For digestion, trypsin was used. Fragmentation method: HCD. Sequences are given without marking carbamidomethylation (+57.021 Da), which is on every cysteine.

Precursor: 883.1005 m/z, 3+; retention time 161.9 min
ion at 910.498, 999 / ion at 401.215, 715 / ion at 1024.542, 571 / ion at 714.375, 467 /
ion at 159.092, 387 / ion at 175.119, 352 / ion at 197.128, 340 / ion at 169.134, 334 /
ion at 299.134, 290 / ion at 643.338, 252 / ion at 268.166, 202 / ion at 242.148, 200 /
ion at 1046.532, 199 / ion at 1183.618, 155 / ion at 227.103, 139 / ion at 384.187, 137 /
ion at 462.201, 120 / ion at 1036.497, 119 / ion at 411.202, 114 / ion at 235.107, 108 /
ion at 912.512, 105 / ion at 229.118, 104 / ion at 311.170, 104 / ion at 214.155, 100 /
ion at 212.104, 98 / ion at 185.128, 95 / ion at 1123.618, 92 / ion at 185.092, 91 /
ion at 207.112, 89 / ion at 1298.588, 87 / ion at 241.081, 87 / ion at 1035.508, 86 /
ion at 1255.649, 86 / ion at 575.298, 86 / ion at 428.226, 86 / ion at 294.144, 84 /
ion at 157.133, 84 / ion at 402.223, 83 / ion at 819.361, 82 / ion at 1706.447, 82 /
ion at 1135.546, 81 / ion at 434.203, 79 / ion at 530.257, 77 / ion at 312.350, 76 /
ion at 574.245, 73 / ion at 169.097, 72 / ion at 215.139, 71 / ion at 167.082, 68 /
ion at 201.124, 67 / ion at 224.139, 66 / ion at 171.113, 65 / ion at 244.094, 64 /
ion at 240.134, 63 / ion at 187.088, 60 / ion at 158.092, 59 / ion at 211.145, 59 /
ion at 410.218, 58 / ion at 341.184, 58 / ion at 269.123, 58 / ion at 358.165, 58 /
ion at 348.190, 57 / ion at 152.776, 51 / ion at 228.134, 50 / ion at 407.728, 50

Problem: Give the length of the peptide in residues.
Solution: Peptide length = 22 residues.

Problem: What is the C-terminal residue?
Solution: Arginine [R].

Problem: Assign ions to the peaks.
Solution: 157.133 internal AL-28, 158.092 y1-17, 159.092 imm W, 167.082 internal PS-18, 169.134 internal PV-28, 171.113 internal VA, 175.119 y1, 185.092 internal PS, 185.128 internal AL, 197.128 internal PV, 201.124 internal VE-28, 212.104 internal NP, 214.155 a2, 224.139 b2-18, 227.103 internal EP, 229.118 internal VE, 242.148 b2, 268.166 internal PVA, 299.134 internal PSN, 311.170 internal VNP, 384.187 y3-17, 401.215 y3, 410.218 b3-18, 411.202 b3-17, 428.226 b3, 462.201 internal PSNY, 530.257 y4, 575.298 b4, 643.338 y5, 714.375 y6, 910.498 y8, 1024.542 y9, 1036.497 b8, 1123.618 y10, 1135.546 b9

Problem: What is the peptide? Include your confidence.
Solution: QLWFPSNYVEEMVNPVALEPER
Estimated probability: 99%

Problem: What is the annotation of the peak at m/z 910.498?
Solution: m/z 910.498, ion y8, the last 8 residues (PVALEPER), charge 1+.